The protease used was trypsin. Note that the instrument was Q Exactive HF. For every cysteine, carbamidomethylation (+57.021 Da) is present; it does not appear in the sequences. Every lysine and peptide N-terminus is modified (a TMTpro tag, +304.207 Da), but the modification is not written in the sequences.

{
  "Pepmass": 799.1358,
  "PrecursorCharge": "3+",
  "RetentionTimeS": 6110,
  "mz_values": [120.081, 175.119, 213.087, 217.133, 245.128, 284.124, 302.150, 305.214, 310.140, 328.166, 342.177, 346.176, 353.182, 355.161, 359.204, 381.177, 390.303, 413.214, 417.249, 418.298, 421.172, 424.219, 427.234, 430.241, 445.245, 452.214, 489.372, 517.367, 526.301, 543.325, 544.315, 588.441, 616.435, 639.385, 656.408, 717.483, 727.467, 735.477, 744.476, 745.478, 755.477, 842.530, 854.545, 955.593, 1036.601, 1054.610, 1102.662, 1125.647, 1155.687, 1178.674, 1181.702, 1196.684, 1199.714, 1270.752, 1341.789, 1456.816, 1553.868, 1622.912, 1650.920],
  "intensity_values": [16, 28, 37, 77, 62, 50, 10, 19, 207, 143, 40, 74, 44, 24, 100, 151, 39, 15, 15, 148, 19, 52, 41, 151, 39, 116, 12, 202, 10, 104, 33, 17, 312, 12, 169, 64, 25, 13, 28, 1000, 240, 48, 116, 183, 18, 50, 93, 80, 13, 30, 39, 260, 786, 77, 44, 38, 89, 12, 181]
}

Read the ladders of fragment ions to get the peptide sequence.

The 3+ precursor at m/z 799.1358 corresponds to a neutral mass of 2394.386 Da.

In the y series, reading runs from the C-terminus and begins at water plus a proton (19.018):
y1 175.119: +156.101 = R
y3 359.204: +184.085 = possibly P + S
y4 430.241: +71.037 = A
y5 543.325: +113.084 = L/I
y6 656.408: +113.083 = L/I
y7 755.477: +99.069 = V
y8 854.545: +99.068 = V
y9 955.593: +101.048 = T
y10 1102.662: +147.069 = F
y11 1199.714: +97.052 = P
y12 1270.752: +71.038 = A
y13 1341.789: +71.037 = A
y14 1456.816: +115.027 = D
y15 1553.868: +97.052 = P
y16 1650.920: +97.052 = P
Final y -> MH+: 744.47 = a gap that this step does not resolve

b ions: N-terminus first, starting mass one proton (1.007):
b1 418.298: +417.291 = L/I with the terminal +304.21
b2 517.367: +99.069 = V
b3 616.435: +99.068 = V
b4 745.478: +129.043 = E
b5 842.530: +97.052 = P
b7 1054.610: +212.080 = possibly D + P
b8 1125.647: +71.037 = A
b9 1196.684: +71.037 = A

What the steps support is LVVEPPDAAPFTVVLLA(184.085 Da)R; they leave the rest open. Leu and Ile weigh the same, so both are written L.

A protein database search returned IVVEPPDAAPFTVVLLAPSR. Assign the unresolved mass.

The gap of 184.085 is PS, calculated 184.085.
Whole peptide: calculated 2394.385 Da, measured 2394.386.

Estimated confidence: 99%
Fragment matches: {"120.08": "immonium F", "175.12": "y1", "213.09": "PD internal", "217.13": "PF-CO internal", "245.13": "PF internal", "284.12": "PDA internal", "305.21": "cleaved tag", "310.14": "PPD internal", "328.17": "PFT-H2O internal", "342.18": "y3-NH3", "346.18": "PFT internal", "355.16": "PDAA internal", "359.20": "y3", "381.18": "PPDA internal", "390.30": "a1", "413.21": "y4-NH3", "418.30": "b1", "430.24": "y4", "445.25": "PFTV internal", "452.21": "PPDAA internal", "489.37": "a2", "517.37": "b2", "526.30": "y5-NH3", "543.33": "y5", "544.32": "PFTVV internal", "588.44": "a3", "616.44": "b3", "639.39": "y6-NH3", "656.41": "y6", "717.48": "a4", "727.47": "b4-H2O", "745.48": "b4", "755.48": "y7", "842.53": "b5", "854.55": "y8", "955.59": "y9", "1036.60": "b7-H2O", "1054.61": "b7", "1102.66": "y10", "1125.65": "b8", "1178.67": "b9-H2O", "1181.70": "y11-H2O", "1196.68": "b9", "1199.71": "y11", "1270.75": "y12", "1341.79": "y13", "1456.82": "y14", "1553.87": "y15", "1622.91": "b13-H2O", "1650.92": "y16"}